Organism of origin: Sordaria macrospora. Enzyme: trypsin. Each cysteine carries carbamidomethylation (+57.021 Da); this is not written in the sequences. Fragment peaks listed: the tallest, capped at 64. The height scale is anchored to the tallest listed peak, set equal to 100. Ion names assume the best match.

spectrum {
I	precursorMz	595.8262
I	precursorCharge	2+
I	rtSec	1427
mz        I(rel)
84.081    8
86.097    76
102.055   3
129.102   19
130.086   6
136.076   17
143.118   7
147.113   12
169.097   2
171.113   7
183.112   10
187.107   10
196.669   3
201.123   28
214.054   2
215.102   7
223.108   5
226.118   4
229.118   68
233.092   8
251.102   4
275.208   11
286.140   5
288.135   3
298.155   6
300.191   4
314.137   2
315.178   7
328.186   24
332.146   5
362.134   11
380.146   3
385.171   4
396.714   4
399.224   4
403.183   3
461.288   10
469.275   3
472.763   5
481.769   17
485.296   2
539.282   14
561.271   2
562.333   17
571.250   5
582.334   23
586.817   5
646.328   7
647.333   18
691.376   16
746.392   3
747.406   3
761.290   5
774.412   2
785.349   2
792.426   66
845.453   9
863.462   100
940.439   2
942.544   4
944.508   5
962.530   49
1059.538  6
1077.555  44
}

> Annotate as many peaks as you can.
y1 +K (147.113); y2 +K (275.208); y3 +W (461.288); y4 +T (562.333); y5 +E (691.376); y6 +T (792.426); y6^2 (396.714); y7 +A (863.462); y8 +V (962.530); y8^2 (481.769); y9 +D (1077.555); y9^2 (539.282); b2 +ID (229.118); b3 +V (328.186); b4 +A (399.224); y1-H2O (129.102); y1-NH3 (130.086); y6-H2O (774.412); y7-H2O (845.453); y8-H2O^2 (472.763); y9-H2O (1059.538); a2 (201.123); a3 (300.191); parent-H2O^2 (586.817); int(VA-CO) (143.118); int(VA) (171.113); int(DV-CO) (187.107); int(DV) (215.102); int(DVA) (286.140); int(TW) (288.135); int(TET-H2O) (314.137); int(TET) (332.146); int(ATET) (403.183); K-NH3 immonium (84.081); L/I immonium (86.097); E immonium (102.055)

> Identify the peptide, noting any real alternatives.
  IDVATETWKK (near certain, 99%)